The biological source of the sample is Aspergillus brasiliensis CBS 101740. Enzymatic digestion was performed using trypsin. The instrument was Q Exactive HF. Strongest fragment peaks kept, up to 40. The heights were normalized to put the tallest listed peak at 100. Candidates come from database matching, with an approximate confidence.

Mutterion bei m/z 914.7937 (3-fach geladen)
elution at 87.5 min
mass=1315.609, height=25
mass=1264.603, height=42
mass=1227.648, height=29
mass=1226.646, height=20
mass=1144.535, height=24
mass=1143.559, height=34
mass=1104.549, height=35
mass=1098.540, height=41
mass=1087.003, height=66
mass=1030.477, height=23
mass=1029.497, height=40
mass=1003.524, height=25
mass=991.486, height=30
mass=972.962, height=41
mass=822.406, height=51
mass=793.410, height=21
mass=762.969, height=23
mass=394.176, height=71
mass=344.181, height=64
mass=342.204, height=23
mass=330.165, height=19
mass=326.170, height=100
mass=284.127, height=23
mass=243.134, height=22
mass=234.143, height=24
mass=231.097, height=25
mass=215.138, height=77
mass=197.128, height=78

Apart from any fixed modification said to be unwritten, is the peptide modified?
Yes. To report: carbamidomethylation on C21.

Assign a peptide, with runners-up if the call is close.
LTELLDLTEEETEKYISELVC[+57.0215]SK, 99%

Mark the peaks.
234.143: y2, 394.176: y3, 822.406: y7, 1098.540: y9, 1226.646: y10, 972.962: y16++, 1029.497: y17++, 1087.003: y18++, 1143.559: y19++, 1264.603: y21++, 215.138: b2, 344.181: b3, 197.128: b2-H2O, 326.170: b3-H2O, 231.097: int TE, 243.134: int EL, 330.165: int DLT, 342.204: int LLD, 1227.648: y10 13C

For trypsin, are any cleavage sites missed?
The peptide has 1, after K14.

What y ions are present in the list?
y2, y3, y7, y9, y10, y16, y17, y18, y19 and y21.

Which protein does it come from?
PCI domain-containing protein (ASPBRDRAFT_114670, A0A1L9V2S8), residues 401 to 423.